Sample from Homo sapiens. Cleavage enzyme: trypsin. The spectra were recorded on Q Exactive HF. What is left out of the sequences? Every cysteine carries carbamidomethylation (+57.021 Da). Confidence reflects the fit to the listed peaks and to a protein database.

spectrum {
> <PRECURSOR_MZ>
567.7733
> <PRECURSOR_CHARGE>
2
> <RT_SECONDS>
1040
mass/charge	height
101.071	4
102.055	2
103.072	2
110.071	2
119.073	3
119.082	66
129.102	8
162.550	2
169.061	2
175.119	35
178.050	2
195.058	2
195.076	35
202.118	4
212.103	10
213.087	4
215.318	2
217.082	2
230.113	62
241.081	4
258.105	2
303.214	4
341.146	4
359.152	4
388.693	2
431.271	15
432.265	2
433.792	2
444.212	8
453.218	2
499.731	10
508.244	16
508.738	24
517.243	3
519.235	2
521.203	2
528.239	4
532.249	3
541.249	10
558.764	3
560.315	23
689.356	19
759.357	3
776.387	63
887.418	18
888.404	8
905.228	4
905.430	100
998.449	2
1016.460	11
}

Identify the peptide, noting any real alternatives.
TQESEEQKR
Confidence in the match: 99%

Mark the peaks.
101.07 [imm(Q)], 102.06 [imm(E)], 175.12 [y(1)], 202.12 [a(2)], 212.10 [b(2)-H2O], 213.09 [b(2)-NH3], 217.08 [internal-ES], 230.11 [b(2)], 258.11 [internal-QE], 303.21 [y(2)], 341.15 [b(3)-H2O], 359.15 [b(3)], 388.69 [y(6)++], 431.27 [y(3)], 444.21 [y(7)-H2O++], 453.22 [y(7)++], 508.24 [y(8)-H2O++], 508.74 [y(8)-NH3++], 517.24 [y(8)++], 558.76 [prec-H2O++], 560.32 [y(4)], 689.36 [y(5)], 759.36 [y(6)-NH3], 776.39 [y(6)], 887.42 [y(7)-H2O], 888.40 [y(7)-NH3], 905.43 [y(7)], 1016.46 [y(8)-NH3]